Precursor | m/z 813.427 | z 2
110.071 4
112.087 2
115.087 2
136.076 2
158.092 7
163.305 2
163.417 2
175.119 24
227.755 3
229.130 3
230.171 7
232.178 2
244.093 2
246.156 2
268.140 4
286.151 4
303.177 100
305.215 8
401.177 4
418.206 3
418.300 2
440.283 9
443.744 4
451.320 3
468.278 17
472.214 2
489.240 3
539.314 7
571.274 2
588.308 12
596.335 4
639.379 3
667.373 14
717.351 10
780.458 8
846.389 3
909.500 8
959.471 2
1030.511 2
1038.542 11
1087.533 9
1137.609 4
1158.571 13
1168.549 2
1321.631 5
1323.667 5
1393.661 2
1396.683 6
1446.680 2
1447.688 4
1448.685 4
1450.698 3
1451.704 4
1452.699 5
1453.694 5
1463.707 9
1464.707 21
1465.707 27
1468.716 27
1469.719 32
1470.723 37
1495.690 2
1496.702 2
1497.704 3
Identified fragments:
immonium R-NH3	112.09
immonium Y	136.08
y1-NH3	158.09
y1	175.12
y2-NH3	229.13
int(ADG)	244.09
y2	246.16
y3-NH3	286.15
y3	303.18
tag ion	305.22
y4-NH3	401.18
y4	418.21
a1	440.28
b1	468.28
y5-NH3	472.21
y5	489.24
b2	539.31
y6	588.31
b3	596.34
a4	639.38
b4	667.37
y7	717.35
b5	780.46
y8	846.39
b6	909.50
y9	959.47
y10	1030.51
b7	1038.54
y11	1087.53
b8	1137.61
y12	1158.57
b10	1323.67
Peptide: (+304.21)-YAGALEEVADGAR, probability 99%
PTMs: a TMTpro tag on the N-terminus | Molecular formula: C64[13C]7H113N17[15N]2O24 | Calculated monoisotopic mass: 1624.8381 Da | Cleavages seen: 12 of 12 | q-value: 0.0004 | Source protein: Protein DGCR6 (DGCR6, Q14129) | Position in protein: 4-16 | Taxon: Homo sapiens

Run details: Sampled organism(s): Homo sapiens. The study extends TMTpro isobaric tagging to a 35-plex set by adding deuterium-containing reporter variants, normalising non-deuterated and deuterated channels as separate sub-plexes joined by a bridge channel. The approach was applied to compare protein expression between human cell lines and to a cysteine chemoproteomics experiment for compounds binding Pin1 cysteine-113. Sample conditions: material: cells. The sample was digested using trypsin. Fragmentation technique: HCD.